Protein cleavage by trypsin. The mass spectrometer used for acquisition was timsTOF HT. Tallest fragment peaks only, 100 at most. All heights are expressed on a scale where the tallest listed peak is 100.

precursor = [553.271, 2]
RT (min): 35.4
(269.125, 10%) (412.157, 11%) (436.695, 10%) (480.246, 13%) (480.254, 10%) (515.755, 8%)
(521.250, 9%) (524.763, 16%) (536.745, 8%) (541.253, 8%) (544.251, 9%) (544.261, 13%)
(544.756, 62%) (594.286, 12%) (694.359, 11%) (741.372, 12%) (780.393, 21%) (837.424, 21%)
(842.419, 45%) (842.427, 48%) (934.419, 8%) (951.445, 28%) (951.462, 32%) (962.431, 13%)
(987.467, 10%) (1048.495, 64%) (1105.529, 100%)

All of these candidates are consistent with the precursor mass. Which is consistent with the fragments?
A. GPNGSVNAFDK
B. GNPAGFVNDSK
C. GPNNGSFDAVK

A, i.e. GPNGSVNAFDK. Matched fragment ions of the b and y series: 8 for A, 5 for B and 5 for C.

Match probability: 0.99
Peaks accounted for: 269.13 [b3] | 480.25 [y4] | 515.76 [y10-H2O++] | 524.76 [y10++] | 544.26 [precursor-H2O++] | 544.76 [precursor-NH3++] | 594.29 [y5] | 780.39 [y7] | 837.42 [y8] | 934.42 [y9-NH3] | 951.45 [y9] | 1048.50 [y10] | 1105.53 [precursor]